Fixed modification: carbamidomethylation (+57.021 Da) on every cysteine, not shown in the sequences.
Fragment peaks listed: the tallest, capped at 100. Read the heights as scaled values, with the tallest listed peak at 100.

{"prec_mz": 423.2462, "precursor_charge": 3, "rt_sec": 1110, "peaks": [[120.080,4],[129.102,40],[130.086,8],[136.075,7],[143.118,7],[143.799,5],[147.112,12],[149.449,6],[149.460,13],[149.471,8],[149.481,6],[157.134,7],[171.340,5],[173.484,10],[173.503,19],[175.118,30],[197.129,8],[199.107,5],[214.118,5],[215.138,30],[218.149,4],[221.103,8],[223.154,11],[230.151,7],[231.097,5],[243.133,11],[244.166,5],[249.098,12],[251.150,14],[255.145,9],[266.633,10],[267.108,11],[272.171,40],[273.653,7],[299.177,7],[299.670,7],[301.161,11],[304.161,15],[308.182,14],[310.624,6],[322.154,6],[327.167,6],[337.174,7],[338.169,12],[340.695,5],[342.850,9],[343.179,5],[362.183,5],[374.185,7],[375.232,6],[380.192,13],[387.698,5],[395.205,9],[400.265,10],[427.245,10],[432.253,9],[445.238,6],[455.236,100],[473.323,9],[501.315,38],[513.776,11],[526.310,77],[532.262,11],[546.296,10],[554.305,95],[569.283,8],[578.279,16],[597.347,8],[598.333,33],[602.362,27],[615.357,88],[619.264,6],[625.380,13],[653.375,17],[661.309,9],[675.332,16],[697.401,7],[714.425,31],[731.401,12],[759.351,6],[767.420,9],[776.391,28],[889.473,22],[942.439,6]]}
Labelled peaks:
y1	175.118
y2	272.171
y3	400.265
y4	501.315
y5	615.357
y5^2+	308.182
y6	714.425
b3	301.161
b5	455.236
b6	554.305
b7	653.375
b8	767.420
y2-NH3	255.145
y5-H2O	597.347
y5-NH3	598.333
y5-H2O^2+	299.177
y5-NH3^2+	299.670
y6-NH3	697.401
y8-NH3^2+	427.245
a6	526.310
a7	625.380
int. VN	214.118
int. TK	230.151
Best hit: RSGPGVVNTKPR - 99%
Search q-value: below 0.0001
Protein's organism: Mus musculus
Measured neutral mass: 1266.717 Da

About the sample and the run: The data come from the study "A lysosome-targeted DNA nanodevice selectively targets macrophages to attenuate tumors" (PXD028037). Organism(s): Mus musculus. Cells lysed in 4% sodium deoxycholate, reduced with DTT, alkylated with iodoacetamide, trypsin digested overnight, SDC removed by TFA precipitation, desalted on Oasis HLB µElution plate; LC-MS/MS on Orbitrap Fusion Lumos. Protease for the digest: trypsin. Note that the data were acquired on Orbitrap Fusion Lumos with HCD fragmentation.